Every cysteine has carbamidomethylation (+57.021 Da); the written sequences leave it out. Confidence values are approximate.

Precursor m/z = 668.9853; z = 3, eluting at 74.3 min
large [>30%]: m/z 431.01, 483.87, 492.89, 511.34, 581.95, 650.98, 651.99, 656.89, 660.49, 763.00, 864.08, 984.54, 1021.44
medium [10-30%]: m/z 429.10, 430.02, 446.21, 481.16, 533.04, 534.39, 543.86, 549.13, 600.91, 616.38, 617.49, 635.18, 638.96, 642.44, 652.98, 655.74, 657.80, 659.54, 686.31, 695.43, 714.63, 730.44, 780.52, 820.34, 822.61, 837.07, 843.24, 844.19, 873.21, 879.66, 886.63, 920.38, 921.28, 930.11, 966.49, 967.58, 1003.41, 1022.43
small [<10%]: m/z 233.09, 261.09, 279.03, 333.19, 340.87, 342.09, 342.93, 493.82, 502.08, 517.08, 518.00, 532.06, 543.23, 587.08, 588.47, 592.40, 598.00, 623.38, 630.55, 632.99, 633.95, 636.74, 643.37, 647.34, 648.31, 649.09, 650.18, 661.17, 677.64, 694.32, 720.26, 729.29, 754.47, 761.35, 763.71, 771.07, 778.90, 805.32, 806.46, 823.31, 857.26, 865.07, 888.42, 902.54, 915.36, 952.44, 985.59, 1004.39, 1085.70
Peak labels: {"y7": 805.32, "y8": 952.44, "y10^2": 581.95, "y13^2": 714.63, "y14^2": 763.00, "y15^2": 820.34, "y16^2": 864.08, "b2": 279.03, "b4": 481.16, "b8": 843.24, "b11^2": 600.91, "b16^2": 879.66, "b17^2": 930.11, "b2-H2O": 261.09, "b8 iso1": 844.19}
Candidate peptides:
  DYSDPPPAPLFDAEELTK | almost certain, 99%
Molecular formula: C91H133N19O32
Bond coverage: 9 of 17
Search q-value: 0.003
Order not fixed by the main ion series: D1-Y2, P6-A8, P9-L10, D12-L16

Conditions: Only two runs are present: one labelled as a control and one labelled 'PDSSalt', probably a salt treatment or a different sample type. The peptides result from digestion with trypsin. Which fragmentation method? CID. MS2 resolution: low (0.5 m/z tolerance).